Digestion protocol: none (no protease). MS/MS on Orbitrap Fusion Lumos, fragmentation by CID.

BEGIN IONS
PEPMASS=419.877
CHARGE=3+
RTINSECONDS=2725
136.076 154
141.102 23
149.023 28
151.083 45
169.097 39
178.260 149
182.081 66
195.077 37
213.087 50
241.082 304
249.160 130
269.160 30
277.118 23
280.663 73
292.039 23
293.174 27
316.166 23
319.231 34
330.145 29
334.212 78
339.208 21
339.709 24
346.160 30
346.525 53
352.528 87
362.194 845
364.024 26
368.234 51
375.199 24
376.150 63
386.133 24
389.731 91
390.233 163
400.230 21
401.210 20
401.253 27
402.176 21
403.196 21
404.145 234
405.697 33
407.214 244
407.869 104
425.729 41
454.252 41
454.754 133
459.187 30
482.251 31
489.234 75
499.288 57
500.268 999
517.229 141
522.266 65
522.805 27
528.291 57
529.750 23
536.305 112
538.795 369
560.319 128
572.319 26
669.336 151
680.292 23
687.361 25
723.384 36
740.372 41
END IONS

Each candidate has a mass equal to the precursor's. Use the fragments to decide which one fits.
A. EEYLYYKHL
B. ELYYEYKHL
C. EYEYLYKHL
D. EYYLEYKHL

Answer A: EEYLYYKHL. Compare the matched b and y ions: 6 for A, 3 for B, 3 for C and 3 for D.

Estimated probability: 99%
Peak assignments: 136.076 is imm(Y); 241.082 is b2-H2O; 269.160 is y2; 280.663 is y4++; 362.194 is y5++; 404.145 is b3-H2O; 500.268 is y7++; 517.229 is b4-H2O; 560.319 is y4; 680.292 is b5-H2O; 723.384 is y5